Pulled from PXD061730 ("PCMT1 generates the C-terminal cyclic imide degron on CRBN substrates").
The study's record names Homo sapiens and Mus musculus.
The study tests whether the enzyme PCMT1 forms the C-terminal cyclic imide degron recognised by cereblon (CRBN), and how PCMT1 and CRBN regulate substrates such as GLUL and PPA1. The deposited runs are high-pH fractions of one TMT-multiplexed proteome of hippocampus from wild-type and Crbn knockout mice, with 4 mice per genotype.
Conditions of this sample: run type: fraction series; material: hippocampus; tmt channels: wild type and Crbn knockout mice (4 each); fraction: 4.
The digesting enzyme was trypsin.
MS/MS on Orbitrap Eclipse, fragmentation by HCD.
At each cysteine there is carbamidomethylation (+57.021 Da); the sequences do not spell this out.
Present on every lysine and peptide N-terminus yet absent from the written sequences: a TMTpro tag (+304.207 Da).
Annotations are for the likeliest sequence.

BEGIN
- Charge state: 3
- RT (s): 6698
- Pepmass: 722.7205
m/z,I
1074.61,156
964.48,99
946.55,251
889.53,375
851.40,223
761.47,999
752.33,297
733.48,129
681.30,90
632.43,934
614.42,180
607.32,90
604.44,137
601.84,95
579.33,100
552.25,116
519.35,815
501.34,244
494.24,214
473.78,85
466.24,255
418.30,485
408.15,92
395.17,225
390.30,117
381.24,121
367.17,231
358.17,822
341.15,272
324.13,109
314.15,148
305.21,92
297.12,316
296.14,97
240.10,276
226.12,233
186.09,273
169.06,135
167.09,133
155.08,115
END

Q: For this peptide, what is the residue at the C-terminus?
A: That is asparagine (N).

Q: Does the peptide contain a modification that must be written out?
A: Modifications to report: none.

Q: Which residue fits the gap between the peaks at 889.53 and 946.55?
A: Taking the difference yields 57.02, in agreement with glycine (G), residue mass 57.02.

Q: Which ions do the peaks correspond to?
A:
358.17 → y4
552.25 → y6 +GH
681.30 → y7 +E
752.33 → y8 +A
851.40 → y9 +V
964.48 → y10 +L
418.30 → b1 +L
519.35 → b2 +T
632.43 → b3 +L
761.47 → b4 +E
889.53 → b5 +Q
946.55 → b6 +G
1074.61 → b7 +Q
186.09 → y2-18
501.34 → b2-18
614.42 → b3-18
390.30 → a1
604.44 → a3
733.48 → a4
155.08 → PG internal
226.12 → PGA internal
314.15 → QGQ internal
324.13 → EGH internal
395.17 → AEGH internal
305.21 → cleaved tag

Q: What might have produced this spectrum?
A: LTLEQGQQLVAEGHPGAN (99%)

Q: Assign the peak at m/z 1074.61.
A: m/z 1074.61 = b7; the first 7 residues (LTLEQGQ), charge 1+.